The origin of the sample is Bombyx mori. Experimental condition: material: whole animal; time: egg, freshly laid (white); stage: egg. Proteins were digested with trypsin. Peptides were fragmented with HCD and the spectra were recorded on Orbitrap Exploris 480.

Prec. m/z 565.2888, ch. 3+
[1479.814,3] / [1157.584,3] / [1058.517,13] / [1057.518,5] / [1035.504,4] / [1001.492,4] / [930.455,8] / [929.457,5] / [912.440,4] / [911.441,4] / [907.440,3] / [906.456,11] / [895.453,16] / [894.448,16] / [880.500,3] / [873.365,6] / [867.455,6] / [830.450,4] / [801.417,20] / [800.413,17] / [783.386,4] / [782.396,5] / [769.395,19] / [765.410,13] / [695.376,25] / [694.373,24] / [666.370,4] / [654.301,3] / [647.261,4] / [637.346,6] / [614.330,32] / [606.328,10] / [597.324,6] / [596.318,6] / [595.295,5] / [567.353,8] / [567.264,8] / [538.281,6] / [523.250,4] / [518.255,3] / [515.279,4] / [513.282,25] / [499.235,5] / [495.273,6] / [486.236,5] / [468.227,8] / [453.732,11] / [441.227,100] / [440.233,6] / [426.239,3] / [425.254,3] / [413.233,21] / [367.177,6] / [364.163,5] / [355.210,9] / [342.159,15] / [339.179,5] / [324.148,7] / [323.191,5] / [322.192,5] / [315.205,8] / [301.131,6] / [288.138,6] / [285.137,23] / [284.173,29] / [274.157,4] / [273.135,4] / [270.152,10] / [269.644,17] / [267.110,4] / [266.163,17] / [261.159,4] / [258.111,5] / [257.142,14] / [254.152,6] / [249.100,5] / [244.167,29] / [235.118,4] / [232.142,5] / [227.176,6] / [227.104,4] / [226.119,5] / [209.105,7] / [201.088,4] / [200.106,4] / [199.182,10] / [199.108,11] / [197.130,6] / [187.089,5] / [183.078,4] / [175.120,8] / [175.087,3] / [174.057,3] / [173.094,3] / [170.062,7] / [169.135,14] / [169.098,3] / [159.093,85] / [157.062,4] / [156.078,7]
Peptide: HFGVPVGAEWTGTAHK
Assignment confidence: firm
Modified residues: none; Backbone bonds with an ion: 12 of 15; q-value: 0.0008; Precursor neutral mass: 1692.845 Da; Cleavage: one end was not made by the enzyme; Order taken from the database: H1-F2, G12-T13, H15-K16
Fragment ions:
441.227	b(4)
159.093	immonium W
614.330	y(6)
284.173	y(2)
513.282	y(5)
694.373	b(7)
285.137	b(2)
413.233	a(4)
266.163	y(2)-H2O
800.413	y(7)
269.644	b(5)++
895.453	b(9) iso1
894.448	b(9)
342.159	b(3)
169.135	internal-VP-CO
257.142	y(5)++
765.410	b(8)
355.210	y(3)
324.148	b(3)-H2O
209.105	internal-AH
367.177	internal-GTAH
538.281	b(5)
254.152	internal-GVP
637.346	b(6)
197.130	internal-VP
596.318	y(6)-H2O
288.138	internal-WT
495.273	y(5)-H2O
929.457	y(8)
782.396	y(7)-H2O
258.111	internal-GAE
1057.518	y(10)
201.088	internal-AE
783.386	y(7)-NH3
911.441	y(8)-H2O
183.078	internal-AE-H2O
173.094	internal-TA